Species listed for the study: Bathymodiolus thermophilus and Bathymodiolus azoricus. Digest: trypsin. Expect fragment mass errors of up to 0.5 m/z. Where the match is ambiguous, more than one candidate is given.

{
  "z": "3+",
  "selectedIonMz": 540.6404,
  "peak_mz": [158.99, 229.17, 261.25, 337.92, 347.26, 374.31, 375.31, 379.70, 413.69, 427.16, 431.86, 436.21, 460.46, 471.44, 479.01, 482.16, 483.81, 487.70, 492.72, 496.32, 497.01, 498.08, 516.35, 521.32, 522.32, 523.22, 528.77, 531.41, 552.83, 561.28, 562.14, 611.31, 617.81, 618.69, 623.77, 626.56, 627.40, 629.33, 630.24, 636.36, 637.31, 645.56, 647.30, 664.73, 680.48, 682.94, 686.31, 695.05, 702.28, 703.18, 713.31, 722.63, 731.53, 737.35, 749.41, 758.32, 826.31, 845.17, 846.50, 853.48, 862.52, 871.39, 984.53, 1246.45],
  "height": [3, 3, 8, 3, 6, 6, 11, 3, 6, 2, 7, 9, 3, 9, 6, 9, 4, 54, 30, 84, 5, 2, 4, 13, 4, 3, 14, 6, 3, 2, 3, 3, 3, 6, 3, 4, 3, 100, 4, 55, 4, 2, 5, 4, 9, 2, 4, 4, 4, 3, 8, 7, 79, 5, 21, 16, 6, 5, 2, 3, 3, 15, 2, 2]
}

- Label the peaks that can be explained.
  374.31 [y3 +INK] | 521.32 [y4 +F] | 636.36 [y5 +D] | 749.41 [y6 +I] | 375.31 [y6^2+] | 862.52 [y7 +L] | 431.86 [y7^2+] | 496.32 [y8^2+ +E] | 552.83 [y9^2+ +I] | 626.56 [y10^2+ +F] | 682.94 [y11^2+ +I] | 731.53 [y12^2+ +P] | 158.99 [b2 +AS] | 516.35 [b5 +PIF] | 629.33 [b6 +I] | 758.32 [b7 +E] | 379.70 [b7^2+] | 871.39 [b8 +L] | 436.21 [b8^2+] | 984.53 [b9 +I] | 492.72 [b9^2+] | 680.48 [b12^2+ +DFI] | 611.31 [b6-18] | 853.48 [b8-18] | 487.70 [y8-18^2+ or y8-17^2+] | 522.32 [y4 isotope] | 630.24 [b6 isotope] | 637.31 [y5 isotope]

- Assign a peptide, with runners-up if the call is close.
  {"ASPIFIELIDFINK": 0.99}